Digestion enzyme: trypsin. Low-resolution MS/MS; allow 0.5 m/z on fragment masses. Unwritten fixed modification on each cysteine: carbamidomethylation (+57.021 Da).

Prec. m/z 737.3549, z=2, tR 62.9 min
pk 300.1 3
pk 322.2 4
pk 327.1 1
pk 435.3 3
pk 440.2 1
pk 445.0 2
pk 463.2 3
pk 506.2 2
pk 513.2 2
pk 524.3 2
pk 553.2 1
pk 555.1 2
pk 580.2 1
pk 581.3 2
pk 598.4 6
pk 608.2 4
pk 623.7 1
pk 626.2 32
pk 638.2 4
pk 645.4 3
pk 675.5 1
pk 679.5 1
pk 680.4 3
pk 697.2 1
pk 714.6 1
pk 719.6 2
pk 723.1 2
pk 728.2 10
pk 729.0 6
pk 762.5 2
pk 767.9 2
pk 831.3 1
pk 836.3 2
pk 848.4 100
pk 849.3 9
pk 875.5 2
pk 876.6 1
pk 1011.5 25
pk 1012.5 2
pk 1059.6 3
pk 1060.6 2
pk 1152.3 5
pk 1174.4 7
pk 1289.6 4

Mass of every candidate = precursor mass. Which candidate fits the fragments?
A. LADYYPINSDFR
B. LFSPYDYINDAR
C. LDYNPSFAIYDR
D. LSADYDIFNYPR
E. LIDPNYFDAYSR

Answer A: LADYYPINSDFR. How many b and y ions match? 16 for A, 4 for B, 3 for C, 3 for D and 2 for E.

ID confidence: 99%
Annotated peaks:
848.4  y7
626.2  b5
1011.5  y8
728.2  prec-H2O(2+)
849.3  y7 isotope
1174.4  y9
598.4  a5
1152.3  b10
638.2  y5
322.2  y2
608.2  b5-H2O
1289.6  y10
435.3  a4
300.1  b3
645.4  y10(2+)
463.2  b4
1012.5  y8 isotope
524.3  y4
836.3  b7